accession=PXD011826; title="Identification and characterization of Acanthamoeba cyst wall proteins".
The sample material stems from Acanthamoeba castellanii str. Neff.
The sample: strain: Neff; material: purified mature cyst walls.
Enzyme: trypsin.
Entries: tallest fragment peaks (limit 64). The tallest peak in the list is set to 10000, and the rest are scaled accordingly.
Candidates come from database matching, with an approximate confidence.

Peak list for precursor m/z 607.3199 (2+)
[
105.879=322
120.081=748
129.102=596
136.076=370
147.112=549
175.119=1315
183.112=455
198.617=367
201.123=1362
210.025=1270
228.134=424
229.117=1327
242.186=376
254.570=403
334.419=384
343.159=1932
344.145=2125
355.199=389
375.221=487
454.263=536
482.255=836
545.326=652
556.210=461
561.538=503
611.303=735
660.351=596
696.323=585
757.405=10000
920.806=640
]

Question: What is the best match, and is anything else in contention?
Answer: LDDLPDGLVEK
Posterior probability: 0.99
Next best: -

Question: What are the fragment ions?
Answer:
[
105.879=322 unknown
120.081=748 unknown
129.102=596 y1-H2O
136.076=370 unknown
147.112=549 y1
175.119=1315 unknown
183.112=455 unknown
198.617=367 unknown
201.123=1362 a2
210.025=1270 unknown
228.134=424 unknown
229.117=1327 b2
242.186=376 unknown
254.570=403 unknown
334.419=384 unknown
343.159=1932 unknown
344.145=2125 b3
355.199=389 unknown
375.221=487 y3
454.263=536 unknown
482.255=836 int PDGLV
545.326=652 y5
556.210=461 unknown
561.538=503 unknown
611.303=735 int PDGLVE
660.351=596 y6
696.323=585 unknown
757.405=10000 y7
920.806=640 unknown
]

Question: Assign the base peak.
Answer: The signal at m/z 757.405 is annotated y7: the last 7 residues (PDGLVEK), charge 1+.

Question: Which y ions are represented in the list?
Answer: y1, y3, y5, y6 and y7.